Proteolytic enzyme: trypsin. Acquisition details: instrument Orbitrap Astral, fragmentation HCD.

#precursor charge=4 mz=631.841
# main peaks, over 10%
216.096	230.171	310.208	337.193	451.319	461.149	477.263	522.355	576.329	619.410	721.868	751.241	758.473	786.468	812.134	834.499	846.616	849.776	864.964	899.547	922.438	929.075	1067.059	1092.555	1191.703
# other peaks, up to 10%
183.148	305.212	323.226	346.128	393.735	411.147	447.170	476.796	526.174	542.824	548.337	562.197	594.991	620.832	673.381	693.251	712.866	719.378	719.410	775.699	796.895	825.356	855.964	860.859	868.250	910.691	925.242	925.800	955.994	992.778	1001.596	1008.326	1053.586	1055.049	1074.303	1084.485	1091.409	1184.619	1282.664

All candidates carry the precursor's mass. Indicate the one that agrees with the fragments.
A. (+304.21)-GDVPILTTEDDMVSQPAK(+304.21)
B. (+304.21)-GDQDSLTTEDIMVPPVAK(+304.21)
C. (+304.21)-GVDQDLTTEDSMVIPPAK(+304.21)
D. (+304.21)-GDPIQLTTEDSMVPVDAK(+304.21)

A, namely (+304.21)-GDVPILTTEDDMVSQPAK(+304.21). Matches among the b and y ions: 10 for A, 3 for B, 5 for C and 3 for D.

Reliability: confident
Annotation: 451.319 (y1), 522.355 (y2), 619.410 (y3), 310.208 (y3^2+), 834.499 (y5), 477.263 (b2), 576.329 (b3), 673.381 (b4), 786.468 (b5), 899.547 (b6), 548.337 (a3), 758.473 (a5), 216.096 (int. SQ), 447.170 (int. TTED), 461.149 (int. TEDD), 305.212 (tag ion)